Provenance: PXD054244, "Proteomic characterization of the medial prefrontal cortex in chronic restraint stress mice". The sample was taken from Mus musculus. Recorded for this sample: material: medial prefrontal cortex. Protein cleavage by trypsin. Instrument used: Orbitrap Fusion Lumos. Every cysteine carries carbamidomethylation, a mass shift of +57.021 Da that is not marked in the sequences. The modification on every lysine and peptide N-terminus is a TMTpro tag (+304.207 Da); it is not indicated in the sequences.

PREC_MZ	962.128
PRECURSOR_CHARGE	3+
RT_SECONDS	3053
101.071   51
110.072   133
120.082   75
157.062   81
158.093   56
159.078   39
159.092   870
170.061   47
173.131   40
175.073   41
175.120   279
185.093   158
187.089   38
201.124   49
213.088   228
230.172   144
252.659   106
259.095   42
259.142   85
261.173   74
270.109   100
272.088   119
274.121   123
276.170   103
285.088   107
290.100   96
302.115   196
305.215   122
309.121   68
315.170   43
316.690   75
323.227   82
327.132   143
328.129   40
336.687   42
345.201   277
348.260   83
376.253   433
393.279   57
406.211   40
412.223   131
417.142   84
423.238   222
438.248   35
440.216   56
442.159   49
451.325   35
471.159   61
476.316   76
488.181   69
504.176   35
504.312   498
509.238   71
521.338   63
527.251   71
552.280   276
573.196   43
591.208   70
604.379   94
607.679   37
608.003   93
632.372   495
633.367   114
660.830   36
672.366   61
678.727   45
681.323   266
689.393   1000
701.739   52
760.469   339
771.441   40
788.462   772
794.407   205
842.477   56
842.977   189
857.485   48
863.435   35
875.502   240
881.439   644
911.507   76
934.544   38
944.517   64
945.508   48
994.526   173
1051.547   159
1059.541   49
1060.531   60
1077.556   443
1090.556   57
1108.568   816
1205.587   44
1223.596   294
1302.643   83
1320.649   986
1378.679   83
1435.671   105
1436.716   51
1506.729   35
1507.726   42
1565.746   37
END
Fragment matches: 175.120 = y1 +R, 276.170 = y2 +T, 423.238 = y3 +F, 552.280 = y4 +E, 681.323 = y5 +E, 794.407 = y6 +L, 881.439 = y7 +S, 994.526 = y8 +L, 1051.547 = y9 +G, 1108.568 = y10 +G, 1223.596 = y11 +D, 1320.649 = y12 +P, 660.830 = y12++, 1435.671 = y13 +D, 376.253 = b1 +A, 504.312 = b2 +Q, 632.372 = b3 +Q, 689.393 = b4 +G, 788.462 = b5 +V, 875.502 = b6 +S, 1077.556 = b8 +SD, 158.093 = y1-NH3, 259.142 = y2-NH3, 406.211 = y3-NH3, 863.435 = y7-H2O, 1090.556 = y10-H2O, 1205.587 = y11-H2O, 1302.643 = y12-H2O, 672.366 = b4-NH3, 771.441 = b5-NH3, 857.485 = b6-H2O, 944.517 = b7-H2O, 945.508 = b7-NH3, 1059.541 = b8-H2O, 1060.531 = b8-NH3, 348.260 = a1, 476.316 = a2, 604.379 = a3, 760.469 = a5, 157.062 = internal SS-H2O, 173.131 = internal LS-CO, 175.073 = internal SS, 185.093 = internal DP-CO, 201.124 = internal LS, 213.088 = internal DP, 259.095 = internal EE, 270.109 = internal PDG, 272.088 = internal SSD-H2O, 274.121 = internal DW-CO, 290.100 = internal SSD, 302.115 = internal DW, 315.170 = internal GGLS, 327.132 = internal PDGG, 417.142 = internal DWD, 440.216 = internal PDGGL, 488.181 = internal DWDA, 504.176 = internal SDWD, 527.251 = internal PDGGLS, 101.071 = imm Q, 120.082 = imm F, 159.092 = imm W, 305.215 = whole tag
Matches:
1) AQQGVSSDWDADPDGGLSLEEFTR (prob. 99%)
Calculated mass: 2883.3483 Da
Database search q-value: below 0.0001
Protein match: Mitochondrial adenyl nucleotide antiporter SLC25A23 (Slc25a23, Q6GQS1)